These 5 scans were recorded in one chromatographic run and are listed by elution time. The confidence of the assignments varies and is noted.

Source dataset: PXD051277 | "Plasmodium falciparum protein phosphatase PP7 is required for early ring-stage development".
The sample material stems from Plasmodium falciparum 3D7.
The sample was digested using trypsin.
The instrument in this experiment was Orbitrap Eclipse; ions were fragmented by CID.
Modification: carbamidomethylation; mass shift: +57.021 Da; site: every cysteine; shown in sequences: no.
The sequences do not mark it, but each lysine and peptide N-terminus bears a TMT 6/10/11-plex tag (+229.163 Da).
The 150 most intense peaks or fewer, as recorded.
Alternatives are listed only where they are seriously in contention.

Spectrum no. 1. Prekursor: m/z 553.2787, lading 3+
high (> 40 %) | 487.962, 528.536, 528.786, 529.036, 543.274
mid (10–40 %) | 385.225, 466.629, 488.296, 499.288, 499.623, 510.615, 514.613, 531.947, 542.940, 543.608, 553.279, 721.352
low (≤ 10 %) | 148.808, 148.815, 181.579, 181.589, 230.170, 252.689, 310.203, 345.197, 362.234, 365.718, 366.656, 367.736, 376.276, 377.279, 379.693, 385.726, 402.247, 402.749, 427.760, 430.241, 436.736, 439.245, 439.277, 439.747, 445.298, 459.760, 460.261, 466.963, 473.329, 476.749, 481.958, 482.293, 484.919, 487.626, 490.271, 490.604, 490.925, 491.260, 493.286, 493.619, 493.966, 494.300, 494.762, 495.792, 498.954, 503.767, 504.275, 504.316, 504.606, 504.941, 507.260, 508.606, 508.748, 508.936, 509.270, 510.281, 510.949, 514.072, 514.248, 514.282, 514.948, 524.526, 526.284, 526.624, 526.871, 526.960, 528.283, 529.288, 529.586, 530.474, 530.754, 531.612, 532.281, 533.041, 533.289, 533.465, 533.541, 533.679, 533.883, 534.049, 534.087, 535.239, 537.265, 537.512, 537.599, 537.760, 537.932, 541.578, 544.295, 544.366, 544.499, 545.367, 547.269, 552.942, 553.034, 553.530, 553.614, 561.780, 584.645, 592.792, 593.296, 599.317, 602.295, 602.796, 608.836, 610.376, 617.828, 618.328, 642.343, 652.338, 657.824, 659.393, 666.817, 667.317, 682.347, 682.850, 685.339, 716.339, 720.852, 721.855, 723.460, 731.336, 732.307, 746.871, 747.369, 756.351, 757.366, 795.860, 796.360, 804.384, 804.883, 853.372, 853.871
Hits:
  M(ox)KS(ph)DVS(ph)K [0.50]
Interpreted peaks:
- y2, 543.274
- precursor-CH4SO^3+, 531.947
- precursor^3+, 553.279
- b4^2+, 508.748
- y1, 376.276
- precursor-CH4SO^3+ isotope, 532.281
- y3-H3PO4, 544.366
- precursor^3+ isotope, 553.614
- b4-H3PO4^2+, 459.760
- b3-H3PO4^2+, 402.247
- intact tag, 230.170
- y3, 642.343
- y4-H3PO4, 659.393
- y2-H3PO4, 445.298
- y1 isotope, 377.279
- b6-H3PO4^2+ isotope, 593.296
- y3-H3PO4 isotope, 545.367
- y4, 757.366
- b4-H3PO4^2+ isotope, 460.261
- b3-H3PO4^2+ isotope, 402.749
- b6-H3PO4^2+, 592.792
- b2^2+, 367.736

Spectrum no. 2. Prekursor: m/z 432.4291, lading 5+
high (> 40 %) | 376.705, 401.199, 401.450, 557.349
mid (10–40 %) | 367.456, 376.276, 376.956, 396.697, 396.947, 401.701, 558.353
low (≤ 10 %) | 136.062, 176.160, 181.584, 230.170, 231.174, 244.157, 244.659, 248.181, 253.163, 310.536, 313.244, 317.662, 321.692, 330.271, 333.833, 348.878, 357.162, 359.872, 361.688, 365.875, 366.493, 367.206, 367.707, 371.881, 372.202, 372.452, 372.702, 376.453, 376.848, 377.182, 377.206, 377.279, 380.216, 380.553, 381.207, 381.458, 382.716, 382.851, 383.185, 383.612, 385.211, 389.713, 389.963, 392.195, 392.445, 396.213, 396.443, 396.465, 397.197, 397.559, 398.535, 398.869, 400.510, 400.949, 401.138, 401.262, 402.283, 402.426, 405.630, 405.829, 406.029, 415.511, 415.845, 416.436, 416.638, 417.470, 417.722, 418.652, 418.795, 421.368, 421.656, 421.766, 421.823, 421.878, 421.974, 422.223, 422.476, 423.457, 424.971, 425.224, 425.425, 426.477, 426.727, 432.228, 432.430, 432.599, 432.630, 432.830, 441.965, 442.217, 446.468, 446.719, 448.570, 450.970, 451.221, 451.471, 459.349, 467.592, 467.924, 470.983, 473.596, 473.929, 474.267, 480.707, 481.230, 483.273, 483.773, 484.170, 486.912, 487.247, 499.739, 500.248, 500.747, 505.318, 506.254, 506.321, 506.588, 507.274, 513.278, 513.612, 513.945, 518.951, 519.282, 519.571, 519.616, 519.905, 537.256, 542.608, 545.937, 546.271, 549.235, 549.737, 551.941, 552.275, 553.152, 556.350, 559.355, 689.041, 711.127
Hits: no confident match

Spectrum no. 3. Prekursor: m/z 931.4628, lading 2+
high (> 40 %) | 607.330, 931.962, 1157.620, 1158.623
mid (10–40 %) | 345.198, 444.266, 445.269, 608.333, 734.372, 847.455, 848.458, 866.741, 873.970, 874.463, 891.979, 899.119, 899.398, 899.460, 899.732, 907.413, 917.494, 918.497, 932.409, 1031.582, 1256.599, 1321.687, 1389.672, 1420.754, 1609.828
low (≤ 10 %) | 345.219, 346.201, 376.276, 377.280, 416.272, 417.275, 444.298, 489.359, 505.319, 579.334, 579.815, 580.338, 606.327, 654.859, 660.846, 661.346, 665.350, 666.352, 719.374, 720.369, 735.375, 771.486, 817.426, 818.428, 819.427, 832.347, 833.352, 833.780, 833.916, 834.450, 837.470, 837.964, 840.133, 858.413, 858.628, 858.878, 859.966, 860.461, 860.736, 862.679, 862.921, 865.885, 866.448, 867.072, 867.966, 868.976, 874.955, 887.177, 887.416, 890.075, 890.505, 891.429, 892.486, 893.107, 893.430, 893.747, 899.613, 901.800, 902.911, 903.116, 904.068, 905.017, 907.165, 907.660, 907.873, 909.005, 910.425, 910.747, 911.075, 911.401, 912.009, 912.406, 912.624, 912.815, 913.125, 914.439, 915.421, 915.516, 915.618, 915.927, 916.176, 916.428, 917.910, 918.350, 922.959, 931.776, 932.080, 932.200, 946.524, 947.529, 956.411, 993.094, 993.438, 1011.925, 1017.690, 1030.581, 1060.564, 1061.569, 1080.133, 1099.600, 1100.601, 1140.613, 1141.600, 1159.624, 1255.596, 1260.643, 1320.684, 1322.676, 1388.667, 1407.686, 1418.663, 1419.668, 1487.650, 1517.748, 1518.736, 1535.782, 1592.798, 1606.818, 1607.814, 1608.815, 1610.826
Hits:
  NEEDPTINNDDK [0.55]
Interpreted peaks:
- b9, 1256.599
- y10, 1389.672
- y1, 376.276
- y11, 1518.736
- b6, 915.421
- precursor-NH3^2+, 922.959
- y4, 720.369
- y1 isotope, 377.280
- y3, 606.327
- y9, 1260.643

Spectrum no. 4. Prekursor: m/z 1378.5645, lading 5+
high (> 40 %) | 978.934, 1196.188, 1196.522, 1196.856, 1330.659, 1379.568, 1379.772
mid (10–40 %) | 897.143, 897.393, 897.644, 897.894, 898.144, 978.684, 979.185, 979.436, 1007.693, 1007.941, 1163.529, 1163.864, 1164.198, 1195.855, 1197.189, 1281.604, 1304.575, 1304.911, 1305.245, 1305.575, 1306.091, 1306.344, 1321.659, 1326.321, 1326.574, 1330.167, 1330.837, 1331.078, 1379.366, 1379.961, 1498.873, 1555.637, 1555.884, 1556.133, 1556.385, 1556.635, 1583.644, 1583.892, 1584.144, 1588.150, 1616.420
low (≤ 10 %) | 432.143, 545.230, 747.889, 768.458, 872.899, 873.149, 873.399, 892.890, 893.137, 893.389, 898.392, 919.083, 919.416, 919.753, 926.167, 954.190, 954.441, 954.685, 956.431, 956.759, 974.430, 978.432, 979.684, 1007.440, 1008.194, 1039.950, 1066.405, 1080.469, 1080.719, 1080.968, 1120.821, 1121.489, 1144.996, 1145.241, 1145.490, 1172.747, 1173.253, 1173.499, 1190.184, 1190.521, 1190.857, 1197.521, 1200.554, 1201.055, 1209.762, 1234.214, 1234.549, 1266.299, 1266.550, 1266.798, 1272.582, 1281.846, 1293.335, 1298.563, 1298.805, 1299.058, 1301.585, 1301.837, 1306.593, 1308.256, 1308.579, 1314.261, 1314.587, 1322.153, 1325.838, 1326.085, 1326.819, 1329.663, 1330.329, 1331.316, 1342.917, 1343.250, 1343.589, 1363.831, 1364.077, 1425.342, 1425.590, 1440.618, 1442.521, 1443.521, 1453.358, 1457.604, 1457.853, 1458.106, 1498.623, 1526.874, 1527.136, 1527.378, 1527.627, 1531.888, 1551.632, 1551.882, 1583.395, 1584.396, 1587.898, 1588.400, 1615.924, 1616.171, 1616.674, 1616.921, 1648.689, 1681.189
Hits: unknown

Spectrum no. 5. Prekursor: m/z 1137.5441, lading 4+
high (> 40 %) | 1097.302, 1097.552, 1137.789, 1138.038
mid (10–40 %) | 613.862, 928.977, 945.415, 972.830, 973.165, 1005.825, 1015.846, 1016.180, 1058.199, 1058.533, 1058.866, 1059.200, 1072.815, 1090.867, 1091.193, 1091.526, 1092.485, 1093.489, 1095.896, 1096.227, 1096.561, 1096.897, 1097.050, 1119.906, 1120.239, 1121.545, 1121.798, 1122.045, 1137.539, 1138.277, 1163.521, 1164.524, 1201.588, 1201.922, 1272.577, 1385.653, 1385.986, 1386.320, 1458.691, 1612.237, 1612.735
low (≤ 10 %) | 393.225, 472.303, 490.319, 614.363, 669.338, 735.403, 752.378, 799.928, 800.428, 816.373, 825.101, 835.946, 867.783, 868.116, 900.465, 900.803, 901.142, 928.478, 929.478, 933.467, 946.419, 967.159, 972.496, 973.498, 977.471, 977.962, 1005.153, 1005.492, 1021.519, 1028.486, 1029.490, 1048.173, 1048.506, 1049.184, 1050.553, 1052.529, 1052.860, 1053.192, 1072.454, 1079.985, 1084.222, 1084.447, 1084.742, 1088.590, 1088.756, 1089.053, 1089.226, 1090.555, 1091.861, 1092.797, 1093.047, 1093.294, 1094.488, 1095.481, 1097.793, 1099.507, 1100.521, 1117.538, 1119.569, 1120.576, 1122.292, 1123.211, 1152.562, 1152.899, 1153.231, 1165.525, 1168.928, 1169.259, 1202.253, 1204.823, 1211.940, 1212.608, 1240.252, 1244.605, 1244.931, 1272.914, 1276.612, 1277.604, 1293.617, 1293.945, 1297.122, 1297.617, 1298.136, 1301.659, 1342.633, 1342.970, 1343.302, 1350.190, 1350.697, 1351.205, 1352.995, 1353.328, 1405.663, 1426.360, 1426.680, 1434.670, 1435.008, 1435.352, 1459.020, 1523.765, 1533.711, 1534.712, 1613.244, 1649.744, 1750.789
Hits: unidentified